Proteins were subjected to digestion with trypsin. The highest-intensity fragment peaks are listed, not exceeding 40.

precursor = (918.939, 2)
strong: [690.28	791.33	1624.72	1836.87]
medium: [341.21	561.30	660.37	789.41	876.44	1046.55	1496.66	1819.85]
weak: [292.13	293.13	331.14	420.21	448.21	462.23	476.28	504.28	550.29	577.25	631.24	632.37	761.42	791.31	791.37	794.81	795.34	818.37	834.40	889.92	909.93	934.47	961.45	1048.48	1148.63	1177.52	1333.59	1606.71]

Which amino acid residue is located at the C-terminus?
The residue is arginine (R).

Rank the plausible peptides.
LVQYGVESGITPEC(+57.02)ER
Match confidence: 99%

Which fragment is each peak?
292.13 -> int. QY | 341.21 -> b3 | 448.21 -> int. VQYG | 504.28 -> b4 | 561.30 -> b5 | 632.37 -> a6 | 660.37 -> b6 | 690.28 -> y5 | 761.42 -> a7 | 789.41 -> b7 | 791.33 -> y6 | 876.44 -> b8 | 909.93 -> prec-H2O^2+ | 961.45 -> y8 | 1046.55 -> b10 | 1048.48 -> y9 | 1177.52 -> y10 | 1333.59 -> y12 | 1496.66 -> y13 | 1606.71 -> y14-H2O | 1624.72 -> y14 | 1836.87 -> prec